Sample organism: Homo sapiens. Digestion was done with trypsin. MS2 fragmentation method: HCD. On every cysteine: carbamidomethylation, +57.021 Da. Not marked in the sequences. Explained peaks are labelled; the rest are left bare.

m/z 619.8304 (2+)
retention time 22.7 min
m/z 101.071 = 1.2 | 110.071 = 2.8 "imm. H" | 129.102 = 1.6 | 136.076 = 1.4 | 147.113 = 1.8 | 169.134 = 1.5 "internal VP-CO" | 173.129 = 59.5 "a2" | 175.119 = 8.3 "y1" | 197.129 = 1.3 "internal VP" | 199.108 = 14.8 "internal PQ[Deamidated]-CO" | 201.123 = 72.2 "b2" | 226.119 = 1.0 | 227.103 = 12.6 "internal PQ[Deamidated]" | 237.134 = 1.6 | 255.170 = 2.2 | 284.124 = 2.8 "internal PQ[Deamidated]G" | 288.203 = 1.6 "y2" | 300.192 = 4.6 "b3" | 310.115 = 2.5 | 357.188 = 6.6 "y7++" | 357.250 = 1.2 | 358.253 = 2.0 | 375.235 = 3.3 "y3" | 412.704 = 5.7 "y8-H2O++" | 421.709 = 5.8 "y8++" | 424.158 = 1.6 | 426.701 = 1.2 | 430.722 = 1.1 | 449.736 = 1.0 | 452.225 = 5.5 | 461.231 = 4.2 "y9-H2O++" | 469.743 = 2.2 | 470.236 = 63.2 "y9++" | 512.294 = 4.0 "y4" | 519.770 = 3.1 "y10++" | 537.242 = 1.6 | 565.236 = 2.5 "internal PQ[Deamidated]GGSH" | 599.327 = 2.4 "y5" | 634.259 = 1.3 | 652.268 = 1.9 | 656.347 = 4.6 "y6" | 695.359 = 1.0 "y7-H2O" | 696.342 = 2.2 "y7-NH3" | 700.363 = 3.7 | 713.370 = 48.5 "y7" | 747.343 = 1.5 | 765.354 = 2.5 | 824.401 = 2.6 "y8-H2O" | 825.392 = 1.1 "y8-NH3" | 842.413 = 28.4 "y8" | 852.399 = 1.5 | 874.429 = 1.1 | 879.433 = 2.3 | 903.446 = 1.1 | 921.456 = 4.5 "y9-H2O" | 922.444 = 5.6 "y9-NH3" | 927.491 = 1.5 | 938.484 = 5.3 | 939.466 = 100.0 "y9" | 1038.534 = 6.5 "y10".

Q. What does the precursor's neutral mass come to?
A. The value is 1237.646 Da, the product of (m/z − 1.00728) and 2.

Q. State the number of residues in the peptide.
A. A total of 12 residues.

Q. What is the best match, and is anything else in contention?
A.
- SIVPQ[Deamidated]GGSHSLR (confidence 99%)

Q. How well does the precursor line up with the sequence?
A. From the calculated m/z, 619.8280, an error of +3.8 ppm follows.

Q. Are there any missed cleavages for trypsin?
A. Zero.